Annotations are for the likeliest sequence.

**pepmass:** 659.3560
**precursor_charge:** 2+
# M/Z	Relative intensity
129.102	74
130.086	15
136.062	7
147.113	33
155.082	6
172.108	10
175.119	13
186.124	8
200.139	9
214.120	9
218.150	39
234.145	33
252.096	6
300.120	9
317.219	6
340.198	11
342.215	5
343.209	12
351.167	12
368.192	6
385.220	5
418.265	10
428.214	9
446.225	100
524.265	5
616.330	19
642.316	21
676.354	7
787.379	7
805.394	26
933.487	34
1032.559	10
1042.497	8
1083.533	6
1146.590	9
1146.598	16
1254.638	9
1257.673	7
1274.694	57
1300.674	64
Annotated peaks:
* 147.11 = y1
* 218.15 = y2
* 317.22 = y3
* 418.27 = y4
* 676.35 = y6
* 805.39 = y7
* 933.49 = y8
* 1032.56 = y9
* 1146.60 = y10
* 172.11 = b1
* 385.22 = b3
* 129.10 = y1-H2O
* 130.09 = y1-NH3
* 200.14 = y2-H2O
* 787.38 = y7-H2O
* 368.19 = b3-NH3
* 1083.53 = b9-NH3
* 342.22 = NVK internal
Candidate: [+43.0058]-KNVKEEETVAK, strong
Modified residues: carbamylation on the N-terminus | Elemental formula: C55H96N16O21 | Error: +2.9 ppm | Cleavages seen: 9 of 10 | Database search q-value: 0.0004 | Source protein: Small ribosomal subunit protein eS8A (RPS8A, P0CX39) | Position in protein: 125-135 | Neutral mass: 1316.697 Da | Residues the ladder does not order: none

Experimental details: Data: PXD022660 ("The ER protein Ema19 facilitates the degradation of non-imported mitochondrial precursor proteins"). Organisms in this study: Chlamydomonas reinhardtii and Saccharomyces cerevisiae. The study asks how the ER membrane protein Ema19 affects the fate of mitochondrial precursor proteins that fail to be imported in yeast. The digest was prepared with trypsin. Instrument used: Q Exactive HF. Note that fragments of known charge are reported as if singly charged.